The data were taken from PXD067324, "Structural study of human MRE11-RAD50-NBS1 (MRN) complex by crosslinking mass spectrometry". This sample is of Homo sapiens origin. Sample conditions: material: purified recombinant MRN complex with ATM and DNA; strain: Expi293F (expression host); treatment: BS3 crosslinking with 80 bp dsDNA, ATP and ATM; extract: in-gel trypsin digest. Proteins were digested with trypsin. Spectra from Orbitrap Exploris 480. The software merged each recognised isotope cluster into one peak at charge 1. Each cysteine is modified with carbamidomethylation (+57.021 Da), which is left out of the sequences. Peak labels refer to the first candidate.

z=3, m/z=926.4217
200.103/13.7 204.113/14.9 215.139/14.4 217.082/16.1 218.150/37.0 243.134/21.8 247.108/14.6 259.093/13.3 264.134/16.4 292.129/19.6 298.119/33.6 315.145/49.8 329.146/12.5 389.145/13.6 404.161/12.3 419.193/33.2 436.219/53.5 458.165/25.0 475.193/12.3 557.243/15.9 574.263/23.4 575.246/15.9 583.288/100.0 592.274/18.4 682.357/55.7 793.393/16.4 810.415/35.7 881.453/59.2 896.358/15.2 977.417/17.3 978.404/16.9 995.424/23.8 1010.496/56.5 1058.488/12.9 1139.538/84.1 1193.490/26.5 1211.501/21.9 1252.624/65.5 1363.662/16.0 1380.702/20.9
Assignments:
- y2 +AK, 218.15
- y3 +W[Dioxidation], 436.22
- y4 +F, 583.29
- y5 +V, 682.36
- y6 +Q, 810.42
- y7 +A, 881.45
- y8 +E, 1010.50
- y9 +E, 1139.54
- y10 +L, 1252.62
- b2 +QY, 292.13
- b5 +NSV, 592.27
- b8 +SCG, 896.36
- b9 +V, 995.42
- b11 +SE, 1211.50
- y3-NH3, 419.19
- y6-NH3, 793.39
- y11-NH3, 1363.66
- b3-NH3, 389.15
- b4-H2O, 475.19
- b5-H2O, 574.26
- b5-NH3, 575.25
- b9-H2O, 977.42
- b9-NH3, 978.40
- b11-H2O, 1193.49
- a2, 264.13
- int. AQ, 200.10
- int. LE-CO, 215.14
- int. SE, 217.08
- int. LE, 243.13
- int. EE, 259.09
- int. WQ, 315.15
- int. EAQ, 329.15
- int. VSCG, 404.16
Top candidate: QYNSVSCGVSEWQLEEAQVFW[Dioxidation]AK (0.90)
Modified residues: dioxidation on W21
Molecular formula: C123H177N31O41S
Monoisotopic mass: 2776.2439 Da
Explained intensity: 88%
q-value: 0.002
Protein's organism: Homo sapiens
Measured neutral mass: 2776.243 Da